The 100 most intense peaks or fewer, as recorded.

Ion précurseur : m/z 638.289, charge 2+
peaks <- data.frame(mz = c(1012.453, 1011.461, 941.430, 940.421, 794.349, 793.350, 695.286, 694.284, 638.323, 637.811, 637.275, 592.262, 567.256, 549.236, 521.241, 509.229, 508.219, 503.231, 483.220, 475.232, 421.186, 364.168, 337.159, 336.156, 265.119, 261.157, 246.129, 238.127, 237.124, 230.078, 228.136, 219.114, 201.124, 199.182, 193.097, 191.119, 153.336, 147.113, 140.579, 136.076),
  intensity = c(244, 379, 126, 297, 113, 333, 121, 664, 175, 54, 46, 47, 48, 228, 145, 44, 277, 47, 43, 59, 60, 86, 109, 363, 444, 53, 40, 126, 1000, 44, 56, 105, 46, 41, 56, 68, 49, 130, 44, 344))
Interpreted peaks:
147.113 y1 +K
364.168 y3 +C[Carbamidomethyl]G
421.186 y4 +G
508.219 y5 +S
694.284 y7 +GE
793.350 y8 +V
940.421 y9 +F
1011.461 y10 +A
265.119 b2 +TY
336.156 b3 +A
483.220 b4 +F
237.124 a2
191.119 internal-AF-CO
219.114 internal-AF
136.076 imm Y
238.127 a2 isotope
337.159 b3 isotope
695.286 y7 isotope
794.349 y8 isotope
941.430 y9 isotope
Rank 1: TYAFVGESGC[Carbamidomethyl]GK
ID confidence: 99%
Molecular formula: C55H82N14O19S
Calculated mass: 1274.5601 Da
Matched intensity: 77%
Bonds covered: 8 of 11
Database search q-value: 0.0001
Residues the ladder does not order: T1-Y2, G6-E7, C10-G11

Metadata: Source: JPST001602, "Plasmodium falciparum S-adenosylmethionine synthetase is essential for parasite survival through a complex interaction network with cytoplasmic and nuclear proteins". Sample details: organism: Plasmodium falciparum; strain: NF54; extract: streptavidin pull-down of biotinylated proteins; method: nanoLC-MS/MS Orbitrap Exploris 480 DDA positive mode. The peptides come from proteins digested with trypsin. Fragment ions were generated by HCD.